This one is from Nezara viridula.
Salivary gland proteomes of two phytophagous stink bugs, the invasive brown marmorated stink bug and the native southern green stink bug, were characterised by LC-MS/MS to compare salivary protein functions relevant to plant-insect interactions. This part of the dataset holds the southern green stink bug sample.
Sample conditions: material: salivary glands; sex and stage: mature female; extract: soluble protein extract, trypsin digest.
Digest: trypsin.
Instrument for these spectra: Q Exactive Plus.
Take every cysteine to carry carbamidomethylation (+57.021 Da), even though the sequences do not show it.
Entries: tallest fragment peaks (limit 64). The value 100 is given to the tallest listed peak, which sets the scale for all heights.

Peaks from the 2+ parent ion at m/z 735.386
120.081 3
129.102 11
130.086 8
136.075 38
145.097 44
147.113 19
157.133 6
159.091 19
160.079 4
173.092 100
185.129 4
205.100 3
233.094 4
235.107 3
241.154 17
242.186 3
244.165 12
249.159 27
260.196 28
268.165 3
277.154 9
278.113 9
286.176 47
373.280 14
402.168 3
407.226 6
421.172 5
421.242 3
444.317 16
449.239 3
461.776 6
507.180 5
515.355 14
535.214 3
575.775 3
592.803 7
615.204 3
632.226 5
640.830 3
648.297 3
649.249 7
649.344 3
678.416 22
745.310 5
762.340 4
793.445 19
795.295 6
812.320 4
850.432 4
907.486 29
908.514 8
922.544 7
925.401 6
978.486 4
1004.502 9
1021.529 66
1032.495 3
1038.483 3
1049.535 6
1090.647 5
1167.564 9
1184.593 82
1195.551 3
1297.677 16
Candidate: TAIYNNDYAAILK
Conf.: 0.99
Modifications: none
Theoretical neutral mass: 1468.7562 Da
Matched intensity: 80%
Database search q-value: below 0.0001
Order not fixed by the main ion series: T1-A2
Annotated peaks:
ion	m/z
y1-H2O	129.102
y1-NH3	130.086
Y immonium	136.075
a2	145.097
y1	147.113
internal-AI-CO	157.133
b2	173.092
internal-AI	185.129
internal-YA	235.107
y2-H2O	242.186
internal-IY-CO	249.159
y2	260.196
b3-H2O	268.165
internal-IY	277.154
internal-YN	278.113
b3	286.176
y3	373.280
internal-DYAA	421.172
a4	421.242
y4	444.317
b4	449.239
internal-YNND	507.180
y5	515.355
y10++	592.803
y11-NH3++	640.830
y11++	649.344
y6	678.416
y7	793.445
y8	907.486
y9-NH3	1004.502
y9	1021.529
y10-NH3	1167.564
y10	1184.593
y11	1297.677